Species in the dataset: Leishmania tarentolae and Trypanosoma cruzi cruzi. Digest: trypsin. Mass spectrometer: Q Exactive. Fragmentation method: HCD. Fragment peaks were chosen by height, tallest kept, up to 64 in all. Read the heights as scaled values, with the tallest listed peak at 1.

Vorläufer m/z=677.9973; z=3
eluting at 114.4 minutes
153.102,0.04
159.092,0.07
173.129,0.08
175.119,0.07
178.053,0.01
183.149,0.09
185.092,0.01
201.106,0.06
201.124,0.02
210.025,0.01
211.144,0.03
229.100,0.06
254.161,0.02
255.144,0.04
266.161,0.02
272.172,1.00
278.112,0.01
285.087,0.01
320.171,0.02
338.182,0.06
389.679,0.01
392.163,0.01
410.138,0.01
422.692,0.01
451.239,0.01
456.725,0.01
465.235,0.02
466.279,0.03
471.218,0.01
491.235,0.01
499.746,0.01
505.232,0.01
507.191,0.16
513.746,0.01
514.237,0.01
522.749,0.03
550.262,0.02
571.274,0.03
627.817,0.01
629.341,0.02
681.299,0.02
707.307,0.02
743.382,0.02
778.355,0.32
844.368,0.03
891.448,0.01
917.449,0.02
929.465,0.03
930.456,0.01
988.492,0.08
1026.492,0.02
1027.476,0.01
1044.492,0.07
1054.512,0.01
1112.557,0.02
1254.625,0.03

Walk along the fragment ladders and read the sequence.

The neutral mass of the precursor (m/z 677.9973, 3+) is 2030.970 Da.

y series read C-terminus first; origin at water plus a proton (19.018):
y1 175.119: +156.101 = R
y2 272.172: +97.053 = P
y4 550.262: +278.090 = a gap that may be D + Y, or F + M, or M + M(+15.99) (this step gives no order)
y5 681.299: +131.037 = M
y6 778.355: +97.056 = P
y7 891.448: +113.093 = L/I
y8 988.492: +97.044 = P
MH+ - last y ion: 1043.49 = a gap, left open

The b-ion series, read from the N-terminus, with a start of 1.007 (one proton):
b2 201.124: +200.117 = a gap that may be L/I + S, or T + V (this step gives no order)
b3 338.182: +137.058 = H
b4 466.279: +128.097 = K
b5 629.341: +163.062 = Y
b6 743.382: +114.041 = N
b7 929.465: +186.083 = W
b8 1044.492: +115.027 = D
b10 1254.625: +210.133 = a gap that may be L/I + P (this step gives no order)

Reading, N- to C-terminus: <200.117>HKYNWDPLPM<278.090>PR (unresolved stretches are given as masses). L = Leu or Ile.

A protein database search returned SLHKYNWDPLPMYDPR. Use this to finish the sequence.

- SL: calculated 200.116, observed 200.117
- YD: calculated 278.090, observed 278.090
Total: 2030.967 Da calculated, 2030.970 Da from the precursor.

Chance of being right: 99%
What each peak is:
  159.092 W immonium
  173.129 a(2)
  175.119 y(1)
  183.149 int(PL-CO)
  201.106 int(PM-CO)
  201.124 b(2)
  211.144 int(PL)
  229.100 int(PM)
  254.161 y(2)-H2O
  255.144 y(2)-NH3
  266.161 int(HK)
  272.172 y(2)
  278.112 int(YN)
  320.171 b(3)-H2O
  338.182 b(3)
  389.679 y(6)^2
  392.163 int(PMY)
  410.138 int(MYD)
  456.725 b(7)-NH3^2
  465.235 b(7)^2
  466.279 b(4)
  507.191 int(PMYD)
  513.746 b(8)-H2O^2
  514.237 b(8)-NH3^2
  522.749 b(8)^2
  550.262 y(4)
  571.274 b(9)^2
  627.817 b(10)^2
  629.341 b(5)
  681.299 y(5)
  743.382 b(6)
  778.355 y(6)
  891.448 y(7)
  929.465 b(7)
  988.492 y(8)
  1044.492 b(8)
  1254.625 b(10)